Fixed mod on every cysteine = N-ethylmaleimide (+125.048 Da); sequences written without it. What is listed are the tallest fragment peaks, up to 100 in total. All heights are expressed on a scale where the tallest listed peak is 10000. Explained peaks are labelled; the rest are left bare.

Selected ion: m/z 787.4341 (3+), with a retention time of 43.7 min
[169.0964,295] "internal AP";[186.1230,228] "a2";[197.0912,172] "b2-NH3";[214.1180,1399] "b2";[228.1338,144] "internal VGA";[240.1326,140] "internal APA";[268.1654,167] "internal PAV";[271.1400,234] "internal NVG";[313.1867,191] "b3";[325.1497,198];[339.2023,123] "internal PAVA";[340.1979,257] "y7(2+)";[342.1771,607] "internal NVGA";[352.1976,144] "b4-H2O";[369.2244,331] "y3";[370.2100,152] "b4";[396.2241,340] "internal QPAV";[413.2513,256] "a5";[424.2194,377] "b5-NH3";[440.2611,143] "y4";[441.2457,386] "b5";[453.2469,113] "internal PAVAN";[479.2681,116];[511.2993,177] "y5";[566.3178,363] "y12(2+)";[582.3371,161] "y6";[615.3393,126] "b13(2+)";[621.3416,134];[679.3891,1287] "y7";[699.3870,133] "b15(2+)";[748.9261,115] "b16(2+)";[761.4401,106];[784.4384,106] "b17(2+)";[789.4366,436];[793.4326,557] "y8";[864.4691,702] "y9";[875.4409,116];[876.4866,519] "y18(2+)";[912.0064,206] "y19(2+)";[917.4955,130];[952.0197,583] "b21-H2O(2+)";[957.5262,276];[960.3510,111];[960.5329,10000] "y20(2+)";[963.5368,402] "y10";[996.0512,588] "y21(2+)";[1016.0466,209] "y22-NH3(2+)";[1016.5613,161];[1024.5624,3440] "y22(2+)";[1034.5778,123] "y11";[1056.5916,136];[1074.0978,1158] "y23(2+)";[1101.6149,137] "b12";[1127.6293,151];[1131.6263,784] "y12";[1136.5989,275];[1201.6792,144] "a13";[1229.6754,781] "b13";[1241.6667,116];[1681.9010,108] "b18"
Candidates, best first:
1) VNVGAPAPRPAAQPAVANPAAAPPR [0.99]
PTMs: none
Molecular formula: C104H170N34O29
Bonds covered: 17 of 24
Protein's organism: Rhodotorula toruloides
Precursor neutral mass: 2359.280 Da

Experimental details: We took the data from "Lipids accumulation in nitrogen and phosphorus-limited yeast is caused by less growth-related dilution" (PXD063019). Species listed for the study: Yarrowia lipolytica and Rhodotorula toruloides. The sample: strain: IFO0880; material: cells; method: label-free data-dependent acquisition, Orbitrap Fusion Lumos. The sample was digested using trypsin. Fragmentation = HCD.